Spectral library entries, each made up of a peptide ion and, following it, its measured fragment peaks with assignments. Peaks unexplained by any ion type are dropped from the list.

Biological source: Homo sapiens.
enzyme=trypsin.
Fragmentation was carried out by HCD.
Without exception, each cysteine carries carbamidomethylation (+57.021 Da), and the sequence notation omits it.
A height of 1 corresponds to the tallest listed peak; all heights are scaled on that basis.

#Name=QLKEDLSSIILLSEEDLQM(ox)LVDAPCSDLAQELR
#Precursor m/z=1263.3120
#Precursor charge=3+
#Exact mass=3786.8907
m/z;norm. int.;annotation
175.119;0.14;y1
227.175;0.06;int II
276.101;0.06;int QM(ox)
288.202;0.18;y2
389.184;0.09;int LQM(ox)
417.244;0.12;y3
460.148;0.06;int PCSD
461.150;0.10;int SEED
498.770;0.06;b9-H2O(2+)
545.302;0.16;y4
564.316;0.07;b10(2+)
594.785;0.15;y10(2+)
597.285;0.06;b5-NH3
616.339;0.16;y5
710.368;0.06;b6-NH3
729.424;0.26;y6
844.449;0.08;y7
931.483;0.12;y8
996.533;0.10;b9-H2O
1014.543;0.12;b9
1091.512;0.08;y9
1109.619;0.06;b10-H2O
1110.614;0.08;b10-H2O isotope
1127.627;0.11;b10
1188.564;1.00;y10
1223.695;0.08;b11-NH3
1240.713;0.11;b11
1259.601;0.48;y11
1336.775;0.06;b12-NH3
1353.797;0.08;b12
1374.628;0.68;y12
1473.696;0.30;y13
1586.781;0.13;y14
1587.782;0.15;y28(2+)
1733.820;0.06;y15
Probability: 99%

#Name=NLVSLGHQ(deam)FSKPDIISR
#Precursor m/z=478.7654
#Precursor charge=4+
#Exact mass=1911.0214
m/z;norm. int.;annotation
110.072;0.13;immonium H
159.114;0.08;int VS-CO
167.094;0.06;int GH-CO
173.130;0.21;int SL-CO
175.120;0.11;y1
183.114;0.33;int SL-H2O
187.109;0.07;int VS
195.089;0.20;int GH
200.141;0.83;a2
201.124;0.11;int SL
213.088;0.17;int PD
216.135;0.11;int SK
228.136;0.13;b2
262.152;0.11;y2
267.110;0.08;int HQ(deam)
324.132;0.14;int GHQ(deam)
326.172;0.08;int PDI
327.206;0.06;b3
350.705;0.20;y6(2+)
375.237;0.23;y3
395.207;0.05;int SLGH
488.322;0.71;y4
596.325;0.07;y10(2+)
603.349;0.24;y5
693.365;0.09;y12(2+)
700.403;1.00;y6
828.499;0.06;y7
915.532;0.11;y8
1062.599;0.16;y9
1191.649;0.07;y10
Probability: 99%